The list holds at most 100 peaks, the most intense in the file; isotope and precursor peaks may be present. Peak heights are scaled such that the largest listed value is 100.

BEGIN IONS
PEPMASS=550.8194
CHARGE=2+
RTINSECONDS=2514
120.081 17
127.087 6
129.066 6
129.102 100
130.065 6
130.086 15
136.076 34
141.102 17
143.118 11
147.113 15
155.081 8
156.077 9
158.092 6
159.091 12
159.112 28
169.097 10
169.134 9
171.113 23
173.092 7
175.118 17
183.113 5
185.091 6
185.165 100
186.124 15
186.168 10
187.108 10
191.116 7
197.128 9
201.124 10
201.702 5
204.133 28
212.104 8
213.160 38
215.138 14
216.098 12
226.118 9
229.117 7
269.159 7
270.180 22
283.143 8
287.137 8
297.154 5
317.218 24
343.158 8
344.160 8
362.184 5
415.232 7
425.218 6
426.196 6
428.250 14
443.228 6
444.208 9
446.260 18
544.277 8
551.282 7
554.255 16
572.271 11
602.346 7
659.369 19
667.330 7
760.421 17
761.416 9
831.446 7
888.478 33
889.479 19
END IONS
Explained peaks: [(147.113, "y1+"), (204.133, "y2+"), (317.218, "y3+"), (446.260, "y4+"), (602.346, "y6+"), (659.369, "y7+"), (760.421, "y8+"), (831.446, "y9+"), (888.478, "y10+"), (213.160, "b2+"), (270.180, "b3+"), (129.102, "y1-H2O+"), (130.086, "y1-NH3+"), (186.124, "y2-H2O+"), (187.108, "y2-NH3+"), (428.250, "y4-H2O+"), (185.165, "a2+"), (216.098, "internal-TGG"), (287.137, "internal-GATG"), (343.158, "internal-GGVE"), (186.168, "a2+ iso1"), (889.479, "y10+ iso1")]
Candidate peptides: {"VLGATGGVEIGK": 0.99}
Precursor error: +0.5 ppm | Cleavages seen: 9 of 11 | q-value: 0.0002 | Observed mass: 1099.624 Da | Order taken from the database: V1-L2, G7-V8

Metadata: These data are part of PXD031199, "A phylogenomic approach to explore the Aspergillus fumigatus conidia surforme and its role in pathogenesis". Sample details: material: conidial surface peptides (trypsin shaving); medium: potato dextrose agar. Proteolysis was carried out with trypsin. The spectra were recorded on Q Exactive HF.